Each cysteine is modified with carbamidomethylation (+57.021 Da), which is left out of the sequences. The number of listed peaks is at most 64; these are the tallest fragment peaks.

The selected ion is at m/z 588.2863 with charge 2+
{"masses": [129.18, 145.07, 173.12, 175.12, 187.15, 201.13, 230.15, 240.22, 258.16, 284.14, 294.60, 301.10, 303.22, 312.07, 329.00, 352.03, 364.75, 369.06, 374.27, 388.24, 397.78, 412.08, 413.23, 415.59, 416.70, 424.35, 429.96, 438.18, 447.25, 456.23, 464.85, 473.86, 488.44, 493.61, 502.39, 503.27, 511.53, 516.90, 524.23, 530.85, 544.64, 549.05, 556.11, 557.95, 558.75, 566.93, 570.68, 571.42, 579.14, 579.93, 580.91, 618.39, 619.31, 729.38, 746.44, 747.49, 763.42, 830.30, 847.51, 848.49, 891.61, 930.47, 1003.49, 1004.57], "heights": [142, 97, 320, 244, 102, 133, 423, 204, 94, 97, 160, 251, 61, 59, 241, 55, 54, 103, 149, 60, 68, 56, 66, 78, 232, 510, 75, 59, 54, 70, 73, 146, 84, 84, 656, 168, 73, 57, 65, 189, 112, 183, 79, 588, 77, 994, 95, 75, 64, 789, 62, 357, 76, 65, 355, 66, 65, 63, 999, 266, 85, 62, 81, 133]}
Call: (carb)-EGVTQDEAKR, 90%
Modifications: carbamylation on the N-terminus; Formula: C46H78N16O20; Monoisotopic mass: 1174.5578 Da; Precursor mass error: +0.2 ppm; Share of listed intensity explained: 45%; Cleavages seen: 8 of 9; Protein: Inosine-5'-monophosphate dehydrogenase (guaB, A0A1S1P243); Location: 172-181; Taxon: Methylorubrum extorquens; Measured neutral mass: 1174.558 Da; Residues whose order the peaks leave open: D6-E7
Labelled peaks: 847.51 -> y(7); 502.39 -> y(9)²⁺; 424.35 -> y(7)²⁺; 230.15 -> b(2); 618.39 -> y(5); 746.44 -> y(6); 173.12 -> b(1); 848.49 -> y(7) iso1; 301.10 -> a(3); 175.12 -> y(1); 374.27 -> y(3); 473.86 -> y(8)²⁺; 145.07 -> a(1); 1003.49 -> y(9); 619.31 -> y(5) iso1; 747.49 -> y(6) iso1; 413.23 -> b(4)-NH3; 729.38 -> y(6)-NH3; 303.22 -> y(2); 412.08 -> b(4)-H2O; 364.75 -> y(6)-H2O²⁺

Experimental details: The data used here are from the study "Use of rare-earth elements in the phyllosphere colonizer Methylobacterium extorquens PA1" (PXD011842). The sample comes from Methylorubrum extorquens PA1. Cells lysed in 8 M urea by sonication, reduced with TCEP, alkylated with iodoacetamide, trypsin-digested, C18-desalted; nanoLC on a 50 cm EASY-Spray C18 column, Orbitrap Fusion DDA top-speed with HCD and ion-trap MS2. The proteins were cleaved with trypsin. The peptide ions were fragmented by HCD; the mass spectrometer was Orbitrap Fusion. Low-resolution MS/MS; allow 0.5 m/z on fragment masses.